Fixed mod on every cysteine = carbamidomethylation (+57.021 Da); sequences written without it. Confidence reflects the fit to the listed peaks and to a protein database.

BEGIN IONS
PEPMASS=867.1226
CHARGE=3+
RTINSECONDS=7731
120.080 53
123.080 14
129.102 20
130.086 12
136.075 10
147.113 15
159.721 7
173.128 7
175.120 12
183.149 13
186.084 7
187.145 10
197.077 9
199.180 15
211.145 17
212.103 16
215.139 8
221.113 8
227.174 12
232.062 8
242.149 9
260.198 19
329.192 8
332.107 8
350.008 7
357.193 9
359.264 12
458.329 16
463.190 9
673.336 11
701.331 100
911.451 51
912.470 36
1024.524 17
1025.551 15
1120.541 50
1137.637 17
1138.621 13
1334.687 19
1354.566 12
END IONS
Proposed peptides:
1. HTDSLFPILLQTLSDESDEVVLK, 90%
Modifications: none
Calculated mass: 2598.3429 Da
Intensity explained: 68%
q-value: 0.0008
Source protein: Protein VAC14 homolog (Vac14, Q80W92)
Protein positions: 440-462
Species: Rattus norvegicus
Neutral mass: 2598.346 Da
Stretches of unproven order: H1-F6, P7-I8, T12-L13, S14-E19
Annotated peaks: 701.331 = b6; 120.080 = imm F; 911.451 = b8; 1120.541 = y10; 129.102 = y1-H2O; 260.198 = y2; 1334.687 = y12; 1137.637 = b10; 211.145 = int(PI); 458.329 = y4; 199.180 = int(IL-CO); 147.113 = y1; 183.149 = int(PI-CO); 359.264 = y3; 227.174 = int(IL); 130.086 = y1-NH3; 673.336 = a6; 187.145 = int(TL-CO); 242.149 = int(LQ); 215.139 = int(TL); 332.107 = int(SDE)

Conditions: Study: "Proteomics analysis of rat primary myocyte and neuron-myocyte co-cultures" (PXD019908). The sample is from Rattus norvegicus. Digestion was done with trypsin. Instrument: Q Exactive.